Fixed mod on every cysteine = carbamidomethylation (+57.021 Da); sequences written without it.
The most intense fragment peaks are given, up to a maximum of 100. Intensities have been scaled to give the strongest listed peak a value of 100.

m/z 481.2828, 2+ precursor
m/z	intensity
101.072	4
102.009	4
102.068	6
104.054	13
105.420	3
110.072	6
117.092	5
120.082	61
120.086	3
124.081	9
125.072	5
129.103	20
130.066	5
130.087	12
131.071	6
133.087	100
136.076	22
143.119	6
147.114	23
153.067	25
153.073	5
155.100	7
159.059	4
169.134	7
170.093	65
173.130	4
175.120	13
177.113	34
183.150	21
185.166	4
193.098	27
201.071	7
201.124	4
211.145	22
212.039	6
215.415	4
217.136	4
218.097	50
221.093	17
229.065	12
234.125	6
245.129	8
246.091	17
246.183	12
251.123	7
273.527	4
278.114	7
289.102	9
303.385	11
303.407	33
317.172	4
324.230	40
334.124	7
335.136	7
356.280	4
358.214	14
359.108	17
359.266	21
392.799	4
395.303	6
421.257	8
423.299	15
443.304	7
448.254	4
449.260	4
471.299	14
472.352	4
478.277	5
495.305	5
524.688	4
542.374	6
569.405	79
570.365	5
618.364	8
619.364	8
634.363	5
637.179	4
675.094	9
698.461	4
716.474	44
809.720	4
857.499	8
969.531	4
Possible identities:
#1 NMFPIIVK: confident
PTMs: none
Elemental formula: C46H76N10O10S
Monoisotopic mass: 960.5467 Da
Error: +4.6 ppm
Bonds covered: 6 of 7
Source protein: Probable cytochrome P450 6a23 (Cyp6a23, Q9V771)
Organism: Drosophila melanogaster
Precursor neutral mass: 960.551 Da
Residues whose order the peaks leave open: N1-M2
Assigned peaks:
- imm(M), 104.054
- imm(F), 120.082
- y1-H2O, 129.103
- y1-NH3, 130.087
- y1, 147.114
- a2, 218.097
- b2-NH3, 229.065
- b2, 246.091
- y2, 246.183
- int PII, 324.230
- int FPI, 358.214
- y3, 359.266
- int PIIV, 423.299
- int FPII, 471.299
- y4, 472.352
- y5, 569.405
- y6, 716.474

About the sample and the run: Species sampled: Drosophila melanogaster. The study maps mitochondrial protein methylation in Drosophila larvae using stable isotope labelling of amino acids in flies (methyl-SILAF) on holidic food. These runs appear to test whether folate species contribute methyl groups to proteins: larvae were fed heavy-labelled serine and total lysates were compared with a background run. Proteins were digested with trypsin. Fragmentation by HCD.